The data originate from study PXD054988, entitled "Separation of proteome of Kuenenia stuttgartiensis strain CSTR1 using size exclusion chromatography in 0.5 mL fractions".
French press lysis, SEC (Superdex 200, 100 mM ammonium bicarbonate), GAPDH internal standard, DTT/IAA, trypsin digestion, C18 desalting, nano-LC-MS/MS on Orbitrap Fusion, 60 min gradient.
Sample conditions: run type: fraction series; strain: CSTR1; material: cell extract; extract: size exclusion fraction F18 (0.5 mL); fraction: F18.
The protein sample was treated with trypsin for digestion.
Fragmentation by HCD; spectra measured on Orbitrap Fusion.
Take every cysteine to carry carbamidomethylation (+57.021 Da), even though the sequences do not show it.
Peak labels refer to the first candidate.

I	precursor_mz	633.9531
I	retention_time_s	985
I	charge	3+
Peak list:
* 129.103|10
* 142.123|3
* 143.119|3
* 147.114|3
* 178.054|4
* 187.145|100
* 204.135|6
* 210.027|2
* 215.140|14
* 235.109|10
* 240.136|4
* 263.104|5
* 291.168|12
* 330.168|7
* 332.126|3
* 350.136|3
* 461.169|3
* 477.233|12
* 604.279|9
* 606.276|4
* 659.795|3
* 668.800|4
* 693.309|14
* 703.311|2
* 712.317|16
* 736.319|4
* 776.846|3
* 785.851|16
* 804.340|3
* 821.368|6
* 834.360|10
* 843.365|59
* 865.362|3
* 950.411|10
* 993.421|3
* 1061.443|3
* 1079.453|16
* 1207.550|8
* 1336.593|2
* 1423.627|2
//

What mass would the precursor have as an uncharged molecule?
That works out to 1898.837 Da: (m/z − 1.00728) × 3.

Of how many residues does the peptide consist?
Residue count: 17.

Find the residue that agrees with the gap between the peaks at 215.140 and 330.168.
Difference 115.028, in line with aspartate (D) (residue mass 115.027).

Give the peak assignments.
y1 147.114; y2 204.135; y3 291.168; y6 606.276; y8 821.368; y9 950.411; y10 1079.453; y12 1336.593; y12^2 668.800; y14^2 785.851; y15^2 843.365; b2 215.140; b3 330.168; b4 477.233; b6 693.309; b10 1207.550; b10^2 604.279; b12 1423.627; b12^2 712.317; y1-18 129.103; y8-17 804.340; y10-18 1061.443; y12-18^2 659.795; y14-18^2 776.846; y15-18^2 834.360; b12-18^2 703.311; a2 187.145; internal FS 235.109; internal DF 263.104; internal DFS-18 332.126; internal DFS 350.136

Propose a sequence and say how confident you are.
TIDFSEKEEQSEGESGK (99%)

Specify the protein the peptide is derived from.
4Fe-4S ferredoxin (KsCSTR_40350, Q1Q7P0, Kuenenia stuttgartiensis), residues 9 to 25.